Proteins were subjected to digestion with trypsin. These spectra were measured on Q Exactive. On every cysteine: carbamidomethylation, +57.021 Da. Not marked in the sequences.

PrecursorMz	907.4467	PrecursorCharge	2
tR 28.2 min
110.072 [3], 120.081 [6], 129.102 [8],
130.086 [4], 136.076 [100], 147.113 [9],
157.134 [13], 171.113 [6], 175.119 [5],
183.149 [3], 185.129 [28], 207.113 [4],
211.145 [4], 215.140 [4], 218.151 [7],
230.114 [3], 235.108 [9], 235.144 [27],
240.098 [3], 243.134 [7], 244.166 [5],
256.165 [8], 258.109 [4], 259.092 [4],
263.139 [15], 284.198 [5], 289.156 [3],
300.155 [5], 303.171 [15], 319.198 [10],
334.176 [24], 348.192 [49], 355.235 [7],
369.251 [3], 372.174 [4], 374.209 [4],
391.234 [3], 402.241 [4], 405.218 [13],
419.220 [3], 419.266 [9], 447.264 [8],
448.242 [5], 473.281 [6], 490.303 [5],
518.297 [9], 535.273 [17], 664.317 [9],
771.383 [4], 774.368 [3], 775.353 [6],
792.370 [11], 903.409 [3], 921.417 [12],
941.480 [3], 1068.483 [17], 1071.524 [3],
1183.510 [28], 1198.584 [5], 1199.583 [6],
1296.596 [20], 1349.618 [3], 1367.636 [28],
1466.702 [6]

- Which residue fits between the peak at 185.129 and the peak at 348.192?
  Subtraction gives 163.063, which matches the residue mass of tyrosine (Y) (163.063).

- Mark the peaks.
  {"147.11": "y1 +K", "218.15": "y2 +A", "319.20": "y3 +T", "448.24": "y4 +E", "1068.48": "y9", "1183.51": "y10 +D", "1296.60": "y11 +L", "1367.64": "y12 +A", "1466.70": "y13 +V", "185.13": "b2 +LA", "348.19": "b3 +Y", "447.26": "b4 +V", "518.30": "b5 +A", "129.10": "y1-H2O", "130.09": "y1-NH3", "1349.62": "b12-NH3", "157.13": "a2", "419.27": "a4", "490.30": "a5", "171.11": "internal VA", "207.11": "internal AY-CO", "230.11": "internal EQ-CO", "235.11": "internal AY", "235.14": "internal YV-CO", "240.10": "internal EQ-H2O", "258.11": "internal EQ", "263.14": "internal YV", "284.20": "internal VAL", "300.16": "internal ALD", "334.18": "internal AYV", "136.08": "immonium Y"}

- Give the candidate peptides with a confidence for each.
  LAYVALDYEQEAETAK
Estimated confidence: 99%
Competing matches: none close